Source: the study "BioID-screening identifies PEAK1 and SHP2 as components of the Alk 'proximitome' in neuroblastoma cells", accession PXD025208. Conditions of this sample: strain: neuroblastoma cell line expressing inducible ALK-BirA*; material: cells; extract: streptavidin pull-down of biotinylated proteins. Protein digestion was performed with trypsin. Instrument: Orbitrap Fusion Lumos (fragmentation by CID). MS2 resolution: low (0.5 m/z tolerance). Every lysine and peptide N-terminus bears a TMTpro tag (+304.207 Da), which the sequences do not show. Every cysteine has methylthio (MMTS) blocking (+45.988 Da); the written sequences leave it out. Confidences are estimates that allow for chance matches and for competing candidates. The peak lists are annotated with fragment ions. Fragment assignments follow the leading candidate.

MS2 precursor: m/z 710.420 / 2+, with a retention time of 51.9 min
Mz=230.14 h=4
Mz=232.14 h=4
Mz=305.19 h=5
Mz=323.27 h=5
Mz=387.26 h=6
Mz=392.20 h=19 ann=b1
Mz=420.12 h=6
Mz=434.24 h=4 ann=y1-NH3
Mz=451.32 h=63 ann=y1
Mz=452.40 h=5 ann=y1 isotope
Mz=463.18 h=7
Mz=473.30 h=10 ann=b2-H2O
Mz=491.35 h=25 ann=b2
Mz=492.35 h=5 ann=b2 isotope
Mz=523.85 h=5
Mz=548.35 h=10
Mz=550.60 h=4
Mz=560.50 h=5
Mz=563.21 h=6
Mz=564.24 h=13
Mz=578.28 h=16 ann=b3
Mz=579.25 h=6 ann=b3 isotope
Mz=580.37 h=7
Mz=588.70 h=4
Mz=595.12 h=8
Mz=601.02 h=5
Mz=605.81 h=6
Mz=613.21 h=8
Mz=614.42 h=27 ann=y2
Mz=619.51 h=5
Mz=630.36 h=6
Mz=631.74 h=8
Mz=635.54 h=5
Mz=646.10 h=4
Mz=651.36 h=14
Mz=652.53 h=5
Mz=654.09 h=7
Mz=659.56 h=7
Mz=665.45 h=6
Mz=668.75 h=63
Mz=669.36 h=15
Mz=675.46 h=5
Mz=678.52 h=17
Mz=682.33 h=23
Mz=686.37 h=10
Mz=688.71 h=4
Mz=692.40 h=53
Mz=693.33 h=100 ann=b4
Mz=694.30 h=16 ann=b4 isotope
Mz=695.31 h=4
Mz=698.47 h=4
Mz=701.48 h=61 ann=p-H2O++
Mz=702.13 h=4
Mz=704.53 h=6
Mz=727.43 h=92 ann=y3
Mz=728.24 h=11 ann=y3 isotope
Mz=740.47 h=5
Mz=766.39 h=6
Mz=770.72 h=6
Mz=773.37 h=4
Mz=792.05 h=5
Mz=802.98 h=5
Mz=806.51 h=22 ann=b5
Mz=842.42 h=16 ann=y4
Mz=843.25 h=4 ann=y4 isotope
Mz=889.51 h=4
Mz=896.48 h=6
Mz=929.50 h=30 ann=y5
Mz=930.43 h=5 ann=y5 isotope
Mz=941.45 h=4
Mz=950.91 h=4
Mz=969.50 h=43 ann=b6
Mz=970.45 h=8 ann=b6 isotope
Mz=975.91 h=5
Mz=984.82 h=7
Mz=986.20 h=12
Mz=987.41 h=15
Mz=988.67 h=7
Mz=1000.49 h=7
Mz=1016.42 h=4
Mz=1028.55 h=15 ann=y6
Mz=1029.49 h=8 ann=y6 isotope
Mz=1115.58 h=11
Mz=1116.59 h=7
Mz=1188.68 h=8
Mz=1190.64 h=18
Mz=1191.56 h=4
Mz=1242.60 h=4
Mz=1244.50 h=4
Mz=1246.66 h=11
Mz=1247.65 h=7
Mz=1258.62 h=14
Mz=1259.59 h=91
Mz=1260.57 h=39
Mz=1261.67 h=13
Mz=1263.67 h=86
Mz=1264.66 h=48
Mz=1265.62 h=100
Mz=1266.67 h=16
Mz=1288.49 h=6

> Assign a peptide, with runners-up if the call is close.
SVSDLYK, probability 99%

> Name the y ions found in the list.
y1, y2, y3, y4, y5 and y6.

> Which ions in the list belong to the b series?
b1, b2, b3, b4, b5 and b6.

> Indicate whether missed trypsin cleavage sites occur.
No missed cleavages.

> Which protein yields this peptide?
Dedicator of cytokinesis protein 3 (DOCK3, Q8IZD9), residues 176 to 182; the same sequence is also encoded elsewhere (other genes: 1).